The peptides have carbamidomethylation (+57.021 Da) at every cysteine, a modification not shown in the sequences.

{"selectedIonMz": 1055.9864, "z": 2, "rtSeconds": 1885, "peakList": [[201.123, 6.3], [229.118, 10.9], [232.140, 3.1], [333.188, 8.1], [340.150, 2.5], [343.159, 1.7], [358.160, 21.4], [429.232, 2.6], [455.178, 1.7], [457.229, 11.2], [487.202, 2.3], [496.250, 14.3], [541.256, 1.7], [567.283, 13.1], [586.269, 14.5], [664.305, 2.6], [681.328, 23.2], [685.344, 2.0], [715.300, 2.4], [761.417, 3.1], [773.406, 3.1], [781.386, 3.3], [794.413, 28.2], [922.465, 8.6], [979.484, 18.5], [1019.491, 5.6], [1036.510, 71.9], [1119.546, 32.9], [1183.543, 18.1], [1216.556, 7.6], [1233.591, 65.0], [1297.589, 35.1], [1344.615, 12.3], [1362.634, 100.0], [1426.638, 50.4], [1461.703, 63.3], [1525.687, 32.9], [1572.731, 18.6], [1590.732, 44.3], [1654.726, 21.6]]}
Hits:
1) DLEVEVENM(ox)GGQLNAYTGR [0.99]
Monoisotopic mass: 2109.9637 Da
Precursor mass error: -2.6 ppm
Matched intensity: 87%
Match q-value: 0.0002
Protein match: mitochondrial processing peptidase (PPAR00522_LOCUS13793, A0A7S0V6E6)
Measured neutral mass: 2109.958 Da
Residues the ladder does not order: D1-L2, G18-R19
Fragment matches: [(201.12, "a2+"), (229.12, "b2+"), (232.14, "y2+"), (333.19, "y3+"), (340.15, "b3-H2O+"), (343.16, "internal-VEN"), (358.16, "b3+"), (429.23, "a4+"), (457.23, "b4+"), (496.25, "y4+"), (567.28, "y5+"), (586.27, "b5+"), (664.31, "y6-NH3+"), (681.33, "y6+"), (685.34, "b6+"), (794.41, "y7+"), (922.47, "y8+"), (979.48, "y9+"), (1019.49, "y10-NH3+"), (1036.51, "y10+"), (1119.55, "y11-CH4SO+"), (1183.54, "y11+"), (1233.59, "y12-CH4SO+"), (1297.59, "y12+"), (1362.63, "y13-CH4SO+"), (1426.64, "y13+"), (1461.70, "y14-CH4SO+"), (1525.69, "y14+"), (1654.73, "y15+")]

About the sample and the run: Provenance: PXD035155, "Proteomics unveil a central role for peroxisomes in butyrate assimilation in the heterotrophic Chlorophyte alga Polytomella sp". Species sampled: Polytomella sp. SAG 198.80. Conditions of this sample: strain: SAG 198.80; material: cells; medium: HBP medium with butyrate (1 gC/L); time: exponential growth phase. Enzyme: trypsin. For these measurements the instrument was Q Exactive HF.